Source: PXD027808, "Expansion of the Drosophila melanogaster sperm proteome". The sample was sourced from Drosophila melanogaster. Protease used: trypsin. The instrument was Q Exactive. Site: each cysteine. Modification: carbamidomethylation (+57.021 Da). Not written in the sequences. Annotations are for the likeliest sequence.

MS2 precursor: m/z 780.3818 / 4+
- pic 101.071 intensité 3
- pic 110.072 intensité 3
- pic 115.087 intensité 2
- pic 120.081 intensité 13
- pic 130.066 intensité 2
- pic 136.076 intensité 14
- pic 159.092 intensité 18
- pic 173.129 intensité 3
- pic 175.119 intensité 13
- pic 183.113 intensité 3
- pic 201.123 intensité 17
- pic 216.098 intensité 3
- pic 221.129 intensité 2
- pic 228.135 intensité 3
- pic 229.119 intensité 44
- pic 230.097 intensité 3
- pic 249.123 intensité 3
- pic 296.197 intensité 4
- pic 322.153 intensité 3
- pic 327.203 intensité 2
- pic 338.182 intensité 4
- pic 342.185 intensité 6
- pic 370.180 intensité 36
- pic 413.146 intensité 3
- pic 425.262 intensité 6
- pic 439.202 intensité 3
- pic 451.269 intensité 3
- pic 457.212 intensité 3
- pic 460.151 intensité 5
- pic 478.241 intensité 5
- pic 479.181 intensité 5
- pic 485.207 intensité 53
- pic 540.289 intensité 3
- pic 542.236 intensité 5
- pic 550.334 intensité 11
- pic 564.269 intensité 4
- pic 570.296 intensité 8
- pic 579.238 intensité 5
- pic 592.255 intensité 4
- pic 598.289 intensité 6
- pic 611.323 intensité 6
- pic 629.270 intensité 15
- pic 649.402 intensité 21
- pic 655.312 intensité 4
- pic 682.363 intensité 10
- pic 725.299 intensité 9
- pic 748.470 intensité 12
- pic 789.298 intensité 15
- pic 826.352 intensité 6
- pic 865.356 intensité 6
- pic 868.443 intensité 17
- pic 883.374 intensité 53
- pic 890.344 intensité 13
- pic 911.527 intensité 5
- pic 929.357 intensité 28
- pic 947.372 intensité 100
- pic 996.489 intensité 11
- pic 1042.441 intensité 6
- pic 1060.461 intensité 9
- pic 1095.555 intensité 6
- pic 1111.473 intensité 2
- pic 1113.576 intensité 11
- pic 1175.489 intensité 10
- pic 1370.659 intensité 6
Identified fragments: y_1 (175.119); y_3 (425.262); y_4 (540.289); y_5 (611.323); y_6 (682.363); y_7 (868.443); b_3-H2O (413.146); imm. Q (101.071); imm. H (110.072); imm. F (120.081); imm. W (159.092)
Sequences that fit:
* EDWFQDHPNQVVLTVSQVQWAADIHR [0.90]
Mods: none; Mass error: -2.4 ppm; Share of listed intensity explained: 13%; Bonds covered: 6 of 25; From protein: Dynein heavy chain at 16F (Dhc16F, Q9VWZ3); Species: Drosophila melanogaster; Neutral mass: 3117.498 Da; Residues the ladder does not order: E1-Q19, I24-H25
Likely co-fragmented peptide: CIIDIGTCSGYM[Oxidation]R (2+, m/z 781.34): y_2 (322.153); y_4 (542.236); y_5 (629.270); y_6 (789.298); y_7 (890.344); y_8 (947.372); y_9 (1060.461); y_10 (1175.489)